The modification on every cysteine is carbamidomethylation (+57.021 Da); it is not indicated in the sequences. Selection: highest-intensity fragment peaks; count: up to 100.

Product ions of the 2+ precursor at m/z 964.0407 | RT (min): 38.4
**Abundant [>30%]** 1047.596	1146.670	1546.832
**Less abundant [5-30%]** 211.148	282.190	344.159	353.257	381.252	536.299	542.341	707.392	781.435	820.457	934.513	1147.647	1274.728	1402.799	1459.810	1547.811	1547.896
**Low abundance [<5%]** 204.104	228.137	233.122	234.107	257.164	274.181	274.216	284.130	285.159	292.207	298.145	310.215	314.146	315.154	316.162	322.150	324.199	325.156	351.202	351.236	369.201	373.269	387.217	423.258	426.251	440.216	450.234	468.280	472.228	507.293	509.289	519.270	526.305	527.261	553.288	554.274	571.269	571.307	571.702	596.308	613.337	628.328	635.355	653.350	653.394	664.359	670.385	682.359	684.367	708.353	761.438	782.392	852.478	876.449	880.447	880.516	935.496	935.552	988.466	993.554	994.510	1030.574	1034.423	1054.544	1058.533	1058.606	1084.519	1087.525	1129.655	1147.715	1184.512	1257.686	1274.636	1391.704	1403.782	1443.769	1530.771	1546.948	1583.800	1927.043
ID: VPIASGQQVLNIGNYVVR (0.99)
Modifications: none; Chemical formula: C86H143N25O25; Cleavages seen: 13 of 17; Protein's organism: Corchorus olitorius
Fragment matches:
m/z 211.15: internal PI
m/z 228.14: internal QV
m/z 257.16: y(2)-NH3
m/z 274.18: y(2)
m/z 285.16: internal NIG
m/z 292.21: b(3)-H2O
m/z 310.22: b(3)
m/z 314.15: internal GQQ
m/z 344.16: internal ASGQ
m/z 353.26: a(4)
m/z 373.27: y(3)
m/z 381.25: b(4)
m/z 468.28: b(5)
m/z 507.29: b(6)-H2O
m/z 536.30: y(4)
m/z 635.36: b(7)-H2O
m/z 653.35: b(7)
m/z 707.39: y(6)
m/z 781.44: b(8)
m/z 820.46: y(7)
m/z 880.52: b(9)
m/z 934.51: y(8)
m/z 993.55: b(10)
m/z 1030.57: y(9)-NH3
m/z 1047.60: y(9)
m/z 1129.66: y(10)-NH3
m/z 1146.67: y(10)
m/z 1257.69: y(11)-NH3
m/z 1274.73: y(11)
m/z 1402.80: y(12)
m/z 1403.78: y(12) 13C
m/z 1459.81: y(13)
m/z 1546.83: y(14)
m/z 1547.81: y(14) 13C

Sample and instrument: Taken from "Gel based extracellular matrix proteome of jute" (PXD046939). Sample organism: Corchorus olitorius. Sample conditions: strain: O-4; material: seedling. Enzymatic digestion was performed using trypsin. The mass spectrometer used for acquisition was TripleTOF 6600.